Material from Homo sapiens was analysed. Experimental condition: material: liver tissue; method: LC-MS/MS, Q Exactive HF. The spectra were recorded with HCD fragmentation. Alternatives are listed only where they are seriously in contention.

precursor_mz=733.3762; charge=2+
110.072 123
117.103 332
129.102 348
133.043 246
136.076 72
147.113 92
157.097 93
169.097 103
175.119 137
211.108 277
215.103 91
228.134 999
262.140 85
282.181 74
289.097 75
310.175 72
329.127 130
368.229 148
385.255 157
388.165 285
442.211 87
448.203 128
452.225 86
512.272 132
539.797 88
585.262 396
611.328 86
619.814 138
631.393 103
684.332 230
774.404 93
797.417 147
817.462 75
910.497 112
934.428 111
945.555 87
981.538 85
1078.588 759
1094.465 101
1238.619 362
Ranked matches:
* VQC[Carbamidomethyl]PALIVHGEKD | 0.99
Molecular formula: C63H104N18O20S | Error: -1.1 ppm | Explained intensity: 70%
Annotated peaks: 110.072 = Imm-H | 133.043 = Imm-C(cam) | 169.097 = int(PA) | 211.108 = b(2)-17 | 228.134 = b(2) | 262.140 = y(2) | 282.181 = int(PAL) | 289.097 = int(QC[Carbamidomethyl]) | 329.127 = int(C[Carbamidomethyl]PA) | 388.165 = b(3) | 442.211 = int(C[Carbamidomethyl]PAL) | 448.203 = y(4) | 452.225 = int(HGEK) | 539.797 = y(10)^2+ | 585.262 = y(5) | 619.814 = y(11)^2+ | 631.393 = int(PALIVH) | 684.332 = y(6) | 797.417 = y(7) | 910.497 = y(8) | 981.538 = y(9) | 1078.588 = y(10) | 1238.619 = y(11)